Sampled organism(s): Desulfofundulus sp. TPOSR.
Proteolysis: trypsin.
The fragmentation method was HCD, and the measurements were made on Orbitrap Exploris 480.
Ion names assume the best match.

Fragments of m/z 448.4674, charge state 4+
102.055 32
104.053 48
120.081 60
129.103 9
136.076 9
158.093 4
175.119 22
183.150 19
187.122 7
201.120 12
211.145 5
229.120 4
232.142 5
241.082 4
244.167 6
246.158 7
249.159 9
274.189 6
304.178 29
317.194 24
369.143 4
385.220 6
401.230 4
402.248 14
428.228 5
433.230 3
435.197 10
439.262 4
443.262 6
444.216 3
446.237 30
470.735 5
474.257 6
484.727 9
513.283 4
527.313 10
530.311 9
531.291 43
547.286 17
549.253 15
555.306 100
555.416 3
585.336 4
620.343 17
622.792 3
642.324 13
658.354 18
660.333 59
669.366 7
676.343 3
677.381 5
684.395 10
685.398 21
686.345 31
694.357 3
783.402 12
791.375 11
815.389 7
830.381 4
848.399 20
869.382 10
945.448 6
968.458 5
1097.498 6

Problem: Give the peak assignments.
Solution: 175.119 (y1); 246.158 (y2); 317.194 (y3); 446.237 (y4); 547.286 (y5); 694.357 (y6); 869.382 (b7); 435.197 (b7^2); 968.458 (b8); 484.727 (b8^2); 1097.498 (b9); 549.253 (b9^2); 622.792 (b10^2); 158.093 (y1-NH3); 428.228 (y4-H2O); 676.343 (y6-H2O); 444.216 (parent-NH3^4); 102.055 (imm E); 104.053 (imm M); 120.081 (imm F)

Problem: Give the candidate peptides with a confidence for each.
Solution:
  MKEHDVEVEFTEAAR	very high, 99%
Apparently also in the isolation window: RFPPGMEEQVR (3+, m/z 449.23): 274.189 (y2); 304.178 (b2); 401.230 (b3); 402.248 (y3); 531.291 (y4); 555.306 (b5); 660.333 (y5); 686.345 (b6); 791.375 (y6); 815.389 (b7); 848.399 (y7); 945.448 (y8)